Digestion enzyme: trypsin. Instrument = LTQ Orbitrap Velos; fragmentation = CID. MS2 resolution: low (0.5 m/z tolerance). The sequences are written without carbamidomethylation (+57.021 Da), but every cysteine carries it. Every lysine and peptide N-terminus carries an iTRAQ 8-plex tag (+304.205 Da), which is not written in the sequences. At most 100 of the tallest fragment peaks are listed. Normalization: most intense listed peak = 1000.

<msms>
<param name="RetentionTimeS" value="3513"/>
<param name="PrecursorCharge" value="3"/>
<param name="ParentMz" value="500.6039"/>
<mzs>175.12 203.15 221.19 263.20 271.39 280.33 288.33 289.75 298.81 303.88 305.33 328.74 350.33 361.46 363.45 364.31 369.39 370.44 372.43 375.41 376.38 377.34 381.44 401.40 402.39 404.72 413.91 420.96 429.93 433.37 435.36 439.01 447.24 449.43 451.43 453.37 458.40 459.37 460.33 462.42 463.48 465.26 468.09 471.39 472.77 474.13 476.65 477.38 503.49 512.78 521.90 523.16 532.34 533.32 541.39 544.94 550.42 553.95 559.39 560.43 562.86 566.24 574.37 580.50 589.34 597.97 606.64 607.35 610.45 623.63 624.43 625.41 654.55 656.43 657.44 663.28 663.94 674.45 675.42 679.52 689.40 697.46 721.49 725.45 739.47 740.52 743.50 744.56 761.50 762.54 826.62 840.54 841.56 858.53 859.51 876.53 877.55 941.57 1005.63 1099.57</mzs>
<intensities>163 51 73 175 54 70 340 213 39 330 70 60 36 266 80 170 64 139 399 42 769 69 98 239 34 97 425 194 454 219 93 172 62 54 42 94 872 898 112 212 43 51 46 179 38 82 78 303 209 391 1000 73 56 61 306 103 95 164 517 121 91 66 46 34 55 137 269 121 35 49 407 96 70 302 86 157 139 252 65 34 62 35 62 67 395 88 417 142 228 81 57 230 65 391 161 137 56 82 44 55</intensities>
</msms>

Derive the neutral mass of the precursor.
Taking the proton mass 1.00728 off the m/z and then multiplying by 3 gives 1498.790 Da.

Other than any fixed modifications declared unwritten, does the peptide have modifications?
Nope.

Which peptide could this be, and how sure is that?
ATFDSDTGLLR
Assignment confidence: 0.99

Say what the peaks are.
175.12	y1
280.33	y5²⁺
288.33	y2
376.38	b1
377.34	b1 iso1
381.44	y7²⁺
401.40	y3
402.39	y3 iso1
413.91	b5²⁺
439.01	y8²⁺
449.43	a2
458.40	y4
459.37	b2-H2O
460.33	b2-H2O iso1
462.42	b6-H2O²⁺
471.39	b6²⁺
477.38	b2
503.49	y9-H2O²⁺
521.90	b7²⁺
541.39	b8-H2O²⁺
550.42	b8²⁺
559.39	y5
560.43	y5 iso1
562.86	y10²⁺
597.97	b9-H2O²⁺
624.43	b3
625.41	b3 iso1
663.28	b10²⁺
674.45	y6
675.42	y6 iso1
721.49	b4-H2O
739.47	b4
740.52	b4 iso1
761.50	y7
762.54	y7 iso1
826.62	b5
876.53	y8
877.55	y8 iso1
941.57	b6
1099.57	b8

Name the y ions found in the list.
y1, y2, y3, y4, y5, y6, y7, y8 and y10.